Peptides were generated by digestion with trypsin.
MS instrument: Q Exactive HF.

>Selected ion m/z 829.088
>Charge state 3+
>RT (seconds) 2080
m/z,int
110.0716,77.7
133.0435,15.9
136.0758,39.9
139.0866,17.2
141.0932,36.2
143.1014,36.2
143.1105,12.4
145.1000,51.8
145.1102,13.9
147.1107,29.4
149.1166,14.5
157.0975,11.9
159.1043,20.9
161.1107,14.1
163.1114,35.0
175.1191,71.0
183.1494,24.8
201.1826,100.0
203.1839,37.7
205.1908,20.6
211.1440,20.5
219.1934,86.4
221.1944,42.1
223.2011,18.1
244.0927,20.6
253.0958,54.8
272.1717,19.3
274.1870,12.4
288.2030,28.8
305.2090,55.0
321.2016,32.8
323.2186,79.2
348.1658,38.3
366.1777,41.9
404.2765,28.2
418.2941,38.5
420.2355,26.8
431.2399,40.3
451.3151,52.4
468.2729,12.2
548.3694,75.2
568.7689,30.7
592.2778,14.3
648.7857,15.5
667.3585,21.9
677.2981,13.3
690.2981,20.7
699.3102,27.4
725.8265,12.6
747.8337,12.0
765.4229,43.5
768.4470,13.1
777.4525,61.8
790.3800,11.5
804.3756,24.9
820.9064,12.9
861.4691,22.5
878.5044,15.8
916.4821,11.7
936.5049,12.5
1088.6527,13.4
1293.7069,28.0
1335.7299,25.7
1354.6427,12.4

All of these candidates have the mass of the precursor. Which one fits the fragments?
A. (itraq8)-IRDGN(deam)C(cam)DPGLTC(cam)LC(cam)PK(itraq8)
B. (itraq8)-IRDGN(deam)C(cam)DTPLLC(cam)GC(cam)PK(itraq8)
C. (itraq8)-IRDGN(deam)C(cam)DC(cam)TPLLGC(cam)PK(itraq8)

Answer: C, (itraq8)-IRDGN(deam)C(cam)DC(cam)TPLLGC(cam)PK(itraq8).

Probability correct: 0.95
Peak annotations: y2 548.37, y1 451.32, y4 765.42, b5(2+) 431.24, b1 418.29, b7(2+) 568.77, b9(2+) 699.31, b11(2+) 804.38, b5 861.47, b9-H2O(2+) 690.30, immonium C(cam) 133.04, y5 878.50, b8(2+) 648.79, y7 1088.65, b10(2+) 747.83